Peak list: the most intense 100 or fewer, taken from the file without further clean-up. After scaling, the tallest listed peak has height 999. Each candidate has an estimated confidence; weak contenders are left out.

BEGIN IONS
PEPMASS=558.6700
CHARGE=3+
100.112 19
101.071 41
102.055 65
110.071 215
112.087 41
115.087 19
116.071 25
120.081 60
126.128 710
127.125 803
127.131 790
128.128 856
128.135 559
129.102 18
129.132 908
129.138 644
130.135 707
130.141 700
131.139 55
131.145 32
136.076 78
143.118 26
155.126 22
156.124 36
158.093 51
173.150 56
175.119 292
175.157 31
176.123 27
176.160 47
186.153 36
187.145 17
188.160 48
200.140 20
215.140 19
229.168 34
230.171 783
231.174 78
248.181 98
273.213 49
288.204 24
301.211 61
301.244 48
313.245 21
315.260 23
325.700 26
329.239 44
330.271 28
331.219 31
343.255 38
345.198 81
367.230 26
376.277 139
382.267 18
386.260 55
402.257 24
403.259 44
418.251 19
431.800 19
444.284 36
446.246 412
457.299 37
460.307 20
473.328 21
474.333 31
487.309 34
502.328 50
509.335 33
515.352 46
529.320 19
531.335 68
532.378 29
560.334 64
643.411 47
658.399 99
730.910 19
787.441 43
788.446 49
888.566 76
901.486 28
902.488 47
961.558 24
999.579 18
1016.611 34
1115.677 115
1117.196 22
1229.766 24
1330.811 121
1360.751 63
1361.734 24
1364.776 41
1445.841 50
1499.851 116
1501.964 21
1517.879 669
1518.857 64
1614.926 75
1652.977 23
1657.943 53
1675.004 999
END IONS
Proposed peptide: [+229.1629]-DTIVENIQK[+229.1629]R
Confidence in the match: 99%
PTMs: a TMT 6/10/11-plex tag on the N-terminus and a TMT 6/10/11-plex tag on K9; Formula: C67[13C]8H130N18[15N]2O22; Calculated mass: 1672.9878 Da; Precursor error: +0.2 ppm; Share of listed intensity explained: 67%; Cleavages seen: 8 of 9; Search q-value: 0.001; Protein's organism: Homo sapiens; Precursor neutral mass: 1672.988 Da; Residues the ladder does not order: I7-Q8
Ion assignments: 175.119: y1, 532.378: y2, 444.284: y5 2+, 1016.611: y6, 1115.677: y7, 345.198: b1, 446.246: b2, 658.399: b4, 787.441: b5, 901.486: b6, 158.093: y1-NH3, 515.352: y2-NH3, 643.411: y3-NH3, 999.579: y6-NH3, 418.251: a2, 531.335: a3, 101.071: imm(Q), 102.055: imm(E), 112.087: imm(R-NH3), 230.171: tag ion, 126.128: reporter ion, 127.125: reporter ion, 127.131: reporter ion, 128.128: reporter ion, 128.135: reporter ion, 129.132: reporter ion, 129.138: reporter ion, 130.135: reporter ion, 130.141: reporter ion, 131.139: reporter ion, 131.145: reporter ion, 176.123: y1 iso1, 231.174: tag ion iso1

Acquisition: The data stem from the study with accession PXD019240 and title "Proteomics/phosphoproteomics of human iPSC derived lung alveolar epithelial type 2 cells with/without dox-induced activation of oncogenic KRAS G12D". This sample is of Homo sapiens origin. Conditions of this sample: strain: iPSC line with NKX2-1 GFP and SFTPC tdTomato reporters; material: iPSC-derived alveolar epithelial type 2 cells; genotype: doxycycline-inducible KRAS G12D in AAVS1; extract: whole proteome; tmt mix: doxycycline vs vehicle. Digestion: trypsin. Which instrument? Q Exactive HF-X. The software merged each recognised isotope cluster into one peak at charge 1.